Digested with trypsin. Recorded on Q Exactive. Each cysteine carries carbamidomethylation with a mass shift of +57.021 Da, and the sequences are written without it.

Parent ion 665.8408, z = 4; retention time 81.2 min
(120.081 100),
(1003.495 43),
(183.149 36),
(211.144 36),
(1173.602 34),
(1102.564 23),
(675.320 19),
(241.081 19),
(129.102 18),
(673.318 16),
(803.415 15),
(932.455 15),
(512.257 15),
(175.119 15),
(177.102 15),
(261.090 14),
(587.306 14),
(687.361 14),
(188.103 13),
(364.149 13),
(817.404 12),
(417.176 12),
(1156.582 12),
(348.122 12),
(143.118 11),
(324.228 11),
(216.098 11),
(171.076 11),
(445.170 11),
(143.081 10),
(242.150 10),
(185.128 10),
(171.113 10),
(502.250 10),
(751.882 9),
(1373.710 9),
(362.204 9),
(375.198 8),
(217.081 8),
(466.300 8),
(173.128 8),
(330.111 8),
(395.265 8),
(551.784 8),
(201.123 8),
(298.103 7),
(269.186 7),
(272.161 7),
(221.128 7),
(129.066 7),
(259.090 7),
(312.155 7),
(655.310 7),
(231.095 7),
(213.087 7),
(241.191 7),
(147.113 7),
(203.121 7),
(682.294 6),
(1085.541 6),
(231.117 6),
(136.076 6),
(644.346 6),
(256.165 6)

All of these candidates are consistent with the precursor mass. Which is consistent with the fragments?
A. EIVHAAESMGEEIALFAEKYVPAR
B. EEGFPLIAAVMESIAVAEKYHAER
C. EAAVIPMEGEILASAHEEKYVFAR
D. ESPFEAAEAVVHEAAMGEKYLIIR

EEGFPLIAAVMESIAVAEKYHAER, option B.

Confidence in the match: almost certain
Matched peaks: 120.081 -> imm F, 136.076 -> imm Y, 143.081 -> internal AA, 143.118 -> internal AV-28, 171.113 -> internal AV, 173.128 -> internal SI-28, 175.119 -> y1, 183.149 -> internal PL-28, 185.128 -> internal IA, 188.103 -> y3^2+, 201.123 -> internal SI, 203.121 -> internal VM-28, 211.144 -> internal PL, 217.081 -> internal ES, 231.095 -> a2, 231.117 -> internal VM, 241.081 -> b2-18, 242.150 -> internal AAV, 256.165 -> internal IAA, 259.090 -> b2, 261.090 -> internal ME, 272.161 -> internal SIA, 298.103 -> b3-18, 324.228 -> internal PLI, 330.111 -> internal MES-18, 348.122 -> internal MES, 375.198 -> y3, 395.265 -> internal PLIA, 445.170 -> b4-18, 466.300 -> internal PLIAA, 502.250 -> y8^2+, 512.257 -> y4, 551.784 -> y9^2+, 587.306 -> y10^2+, 655.310 -> b6-18, 673.318 -> b6, 675.320 -> y5, 687.361 -> y12^2+, 751.882 -> y13^2+, 803.415 -> y6, 817.404 -> y14^2+, 932.455 -> y7, 1003.495 -> y8, 1085.541 -> y9-17, 1102.564 -> y9, 1156.582 -> y10-17, 1173.602 -> y10, 1373.710 -> y12